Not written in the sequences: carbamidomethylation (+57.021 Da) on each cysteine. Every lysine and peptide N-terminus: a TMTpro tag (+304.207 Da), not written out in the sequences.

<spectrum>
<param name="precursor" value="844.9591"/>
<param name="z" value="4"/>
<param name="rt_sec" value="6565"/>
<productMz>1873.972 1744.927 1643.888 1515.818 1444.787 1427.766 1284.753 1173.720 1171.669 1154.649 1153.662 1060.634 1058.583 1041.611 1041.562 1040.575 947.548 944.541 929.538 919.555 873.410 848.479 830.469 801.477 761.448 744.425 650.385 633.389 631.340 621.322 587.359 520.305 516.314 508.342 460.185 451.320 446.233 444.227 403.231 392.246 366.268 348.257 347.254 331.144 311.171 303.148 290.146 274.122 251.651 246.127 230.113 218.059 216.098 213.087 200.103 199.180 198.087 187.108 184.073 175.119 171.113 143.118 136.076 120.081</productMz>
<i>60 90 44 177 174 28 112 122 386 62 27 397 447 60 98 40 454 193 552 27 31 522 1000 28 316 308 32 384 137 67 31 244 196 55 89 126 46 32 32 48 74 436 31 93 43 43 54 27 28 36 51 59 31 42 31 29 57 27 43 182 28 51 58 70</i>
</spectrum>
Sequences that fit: {"SQLQSVLLCGIETQACILNTVLDLLDR": "very high"}
PTMs: only the fixed ones
Molecular formula: C139[13C]7H251N37[15N]2O47S2
Precursor mass error: +0.2 ppm
Explained intensity: 85%
Bonds covered: 23 of 26
Taxon: Rattus norvegicus
Neutral mass: 3375.807 Da
Residues whose order the peaks leave open: C9-I11, T20-V21
Labelled peaks:
143.118 GI-CO internal
171.113 GI internal
175.119 y1
187.108 SV internal
198.087 QS-H2O internal
200.103 QA internal
216.098 QS internal
218.059 CG internal
230.113 TQ internal
246.127 LC-CO internal
274.122 LC internal
290.146 y2
331.144 LCG internal
392.246 b1
403.231 y3
444.227 LLCG internal
460.185 CGIE internal
516.314 y4
520.305 b2
631.340 y5
633.389 b3
744.425 y6
761.448 b4
830.469 b5-H2O
848.479 b5
919.555 a6
929.538 b6-H2O
944.541 y8
947.548 b6
1040.575 y9-H2O
1041.562 y9-NH3
1058.583 y9
1060.634 b7
1153.662 y10-H2O
1154.649 y10-NH3
1171.669 y10
1173.720 b8
1284.753 y11
1427.766 y12-NH3
1444.787 y12
1515.818 y13
1643.888 y14
1744.927 y15
1873.972 y16

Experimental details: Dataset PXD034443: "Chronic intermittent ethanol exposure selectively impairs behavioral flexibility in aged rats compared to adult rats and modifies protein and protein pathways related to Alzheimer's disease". Organism: Rattus norvegicus. The sample: material: hippocampus; time: aged (70 weeks old at start); tmt mix: ethanol gavage and water gavage rats; fraction: 1. Enzymatic digestion was performed using trypsin. What were the spectra measured on? Q Exactive HF.